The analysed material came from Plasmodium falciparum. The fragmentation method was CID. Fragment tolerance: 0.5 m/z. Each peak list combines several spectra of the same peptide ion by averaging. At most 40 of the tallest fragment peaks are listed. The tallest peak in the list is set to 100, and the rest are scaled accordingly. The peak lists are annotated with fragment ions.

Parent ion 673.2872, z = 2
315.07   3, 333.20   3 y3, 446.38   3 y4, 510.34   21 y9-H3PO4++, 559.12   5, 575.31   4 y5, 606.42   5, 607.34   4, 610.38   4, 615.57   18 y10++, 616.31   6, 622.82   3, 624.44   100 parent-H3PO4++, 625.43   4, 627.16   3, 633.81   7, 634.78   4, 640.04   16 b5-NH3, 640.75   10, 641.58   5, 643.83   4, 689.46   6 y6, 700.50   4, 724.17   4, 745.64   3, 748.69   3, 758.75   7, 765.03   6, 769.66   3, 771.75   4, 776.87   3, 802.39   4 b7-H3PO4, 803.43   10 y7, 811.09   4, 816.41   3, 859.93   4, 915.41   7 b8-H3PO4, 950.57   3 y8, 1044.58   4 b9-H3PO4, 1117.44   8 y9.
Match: DLS[+79.9663]FNNEIEGK
Assignment confidence: 99%
Could also be: n/a
Modifications: phosphorylation on S3
Chemical formula: C54H85N14O24P
Theoretical neutral mass: 1344.5599 Da
Cleavages seen: 8 of 10
Order not shown by the fragments: E9-K11